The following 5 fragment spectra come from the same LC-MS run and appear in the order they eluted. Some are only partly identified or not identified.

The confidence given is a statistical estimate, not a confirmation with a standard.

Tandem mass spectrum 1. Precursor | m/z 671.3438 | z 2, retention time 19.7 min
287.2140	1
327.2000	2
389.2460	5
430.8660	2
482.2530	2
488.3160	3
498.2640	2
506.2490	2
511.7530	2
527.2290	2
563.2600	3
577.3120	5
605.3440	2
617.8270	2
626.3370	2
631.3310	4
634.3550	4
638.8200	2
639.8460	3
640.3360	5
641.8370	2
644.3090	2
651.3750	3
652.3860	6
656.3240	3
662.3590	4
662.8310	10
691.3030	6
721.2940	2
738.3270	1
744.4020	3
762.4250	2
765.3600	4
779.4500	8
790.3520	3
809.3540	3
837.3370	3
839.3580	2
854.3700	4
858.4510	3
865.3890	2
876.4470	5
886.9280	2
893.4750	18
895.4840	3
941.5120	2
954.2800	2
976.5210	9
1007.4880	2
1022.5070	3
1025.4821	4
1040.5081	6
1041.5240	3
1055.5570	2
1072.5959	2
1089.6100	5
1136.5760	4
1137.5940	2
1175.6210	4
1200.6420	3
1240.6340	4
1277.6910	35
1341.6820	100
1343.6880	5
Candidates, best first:
* TSLM[+15.9949]NQYVNKK: firm
Chemical formula: C57H96N16O19S | Monoisotopic mass: 1340.6758 Da | Error: -2.1 ppm | Order taken from the database: N9-K11
Matched peaks:
  389.2460 y3
  488.3160 y4
  651.3750 y5
  779.4500 y6
  893.4750 y7
  1040.5081 y8
  577.3120 y9++
  1240.6340 y10
  563.2600 b5
  691.3030 b6
  854.3700 b7
  634.3550 y5-NH3
  762.4250 y6-NH3
  876.4470 y7-NH3
  976.5210 y8-CH4SO
  1136.5760 y9-NH3
  837.3370 b7-NH3
  662.8310 p-NH3++
  1341.6820 p

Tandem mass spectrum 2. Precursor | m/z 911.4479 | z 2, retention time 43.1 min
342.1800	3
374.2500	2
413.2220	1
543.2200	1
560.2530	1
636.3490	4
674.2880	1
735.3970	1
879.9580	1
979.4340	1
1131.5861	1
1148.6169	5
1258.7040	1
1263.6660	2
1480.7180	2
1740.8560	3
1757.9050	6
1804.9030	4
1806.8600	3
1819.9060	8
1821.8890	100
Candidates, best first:
* NQVAM[+15.9949]NPTNTVFDAKR: good
Chemical formula: C76H124N24O26S | Monoisotopic mass: 1820.8839 Da | Error: -1.5 ppm | Order taken from the database: N1-V3, P7-V11, F12-D13, A14-R16
Matched peaks:
  374.2500 y3
  636.3490 y5
  1148.6169 y10
  1480.7180 y13
  342.1800 b3
  413.2220 b4
  560.2530 b5
  674.2880 b6
  1131.5861 y10-NH3
  543.2200 b5-NH3
  1821.8890 p

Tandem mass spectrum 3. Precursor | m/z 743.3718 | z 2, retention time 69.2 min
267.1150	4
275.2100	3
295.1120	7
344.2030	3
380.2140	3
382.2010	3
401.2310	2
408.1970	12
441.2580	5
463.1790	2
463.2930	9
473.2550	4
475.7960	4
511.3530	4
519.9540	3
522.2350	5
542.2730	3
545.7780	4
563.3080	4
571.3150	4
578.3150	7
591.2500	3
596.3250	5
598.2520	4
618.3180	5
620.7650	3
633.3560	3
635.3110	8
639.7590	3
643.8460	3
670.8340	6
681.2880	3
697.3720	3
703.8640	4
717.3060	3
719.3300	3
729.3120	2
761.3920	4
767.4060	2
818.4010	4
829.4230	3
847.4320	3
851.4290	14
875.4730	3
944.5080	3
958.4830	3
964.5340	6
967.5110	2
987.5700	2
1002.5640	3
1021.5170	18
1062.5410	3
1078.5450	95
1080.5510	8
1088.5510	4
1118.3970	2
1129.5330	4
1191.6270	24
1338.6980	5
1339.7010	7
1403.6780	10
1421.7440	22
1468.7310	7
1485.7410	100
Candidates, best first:
* M[+15.9949]FIGGLSWDTSKK: firm
Chemical formula: C67H104N16O20S | Monoisotopic mass: 1484.7334 Da | Error: -2.9 ppm | Order taken from the database: S7-W8, T10-S11
Matched peaks:
  275.2100 y2
  463.2930 y4
  578.3150 y5
  851.4290 y7
  1021.5170 y9
  1078.5450 y10
  1191.6270 y11
  596.3250 y11++
  1338.6980 y12
  295.1120 b2
  408.1970 b3
  522.2350 b5
  635.3110 b6
  267.1150 a2
  1485.7410 p
  1339.7010 y12 isotope

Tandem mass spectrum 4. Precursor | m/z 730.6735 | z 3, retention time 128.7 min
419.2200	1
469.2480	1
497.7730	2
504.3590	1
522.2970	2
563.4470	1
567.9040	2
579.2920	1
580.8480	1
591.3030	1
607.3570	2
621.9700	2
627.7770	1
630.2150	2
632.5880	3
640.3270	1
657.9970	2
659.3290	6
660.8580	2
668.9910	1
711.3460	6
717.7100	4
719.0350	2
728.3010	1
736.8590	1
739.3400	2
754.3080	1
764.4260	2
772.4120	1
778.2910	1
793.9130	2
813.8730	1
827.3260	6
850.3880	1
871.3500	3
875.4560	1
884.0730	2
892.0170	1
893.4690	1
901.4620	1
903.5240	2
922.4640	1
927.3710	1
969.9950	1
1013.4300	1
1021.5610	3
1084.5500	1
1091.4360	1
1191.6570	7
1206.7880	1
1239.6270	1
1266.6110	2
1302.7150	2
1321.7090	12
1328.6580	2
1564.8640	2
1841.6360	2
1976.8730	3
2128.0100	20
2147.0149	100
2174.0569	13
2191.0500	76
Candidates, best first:
* SDLEM[+15.9949]QIESFTEELAYLR: tentative
Matched peaks:
  522.2970 y4
  764.4260 y6
  893.4690 y7
  497.7730 y8++
  875.4560 y7-H2O

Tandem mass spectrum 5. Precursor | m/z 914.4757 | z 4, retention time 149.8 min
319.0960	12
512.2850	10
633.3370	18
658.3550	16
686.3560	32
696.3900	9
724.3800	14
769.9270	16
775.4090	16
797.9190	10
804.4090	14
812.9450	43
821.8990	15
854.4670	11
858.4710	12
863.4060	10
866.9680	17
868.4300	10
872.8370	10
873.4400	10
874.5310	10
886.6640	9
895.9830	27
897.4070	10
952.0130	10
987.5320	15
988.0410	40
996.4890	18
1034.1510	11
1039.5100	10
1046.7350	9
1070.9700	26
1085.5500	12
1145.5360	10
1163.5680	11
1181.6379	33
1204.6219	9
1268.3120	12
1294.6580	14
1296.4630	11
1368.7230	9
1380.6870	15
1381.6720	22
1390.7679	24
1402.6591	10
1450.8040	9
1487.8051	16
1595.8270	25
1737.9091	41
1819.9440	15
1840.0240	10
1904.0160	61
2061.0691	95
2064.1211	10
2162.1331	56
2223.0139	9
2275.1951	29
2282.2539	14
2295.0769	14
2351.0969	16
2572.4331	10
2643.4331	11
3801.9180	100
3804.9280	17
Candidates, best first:
* SKENNIFYSPISITSALGM[+15.9949]VLLGAKDNTAQQISK: good
Chemical formula: C160H264N42O53S | Monoisotopic mass: 3653.8975 Da | Error: -6.5 ppm | Order taken from the database: S1-I6, F7-Y8, P10-I11, L17-G18, M19-K34
Matched peaks:
  866.9680 y16++
  952.0130 y18++
  987.5320 y19++
  2061.0691 y20
  2162.1331 y21
  2275.1951 y22
  1181.6379 y23++
  2572.4331 y25
  686.3560 b6
  996.4890 b8
  1380.6870 b12
  797.9190 b14++
  868.4300 b16-NH3++
  658.3550 a6

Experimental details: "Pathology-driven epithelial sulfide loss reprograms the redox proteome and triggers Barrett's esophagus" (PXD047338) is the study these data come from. Biological source: Homo sapiens. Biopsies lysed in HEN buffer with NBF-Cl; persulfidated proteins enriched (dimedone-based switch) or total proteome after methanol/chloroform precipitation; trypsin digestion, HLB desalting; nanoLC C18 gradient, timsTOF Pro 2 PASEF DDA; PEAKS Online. Sample conditions: material: esophageal biopsy. Digestion enzyme: trypsin. Source instrument: timsTOF Pro 2.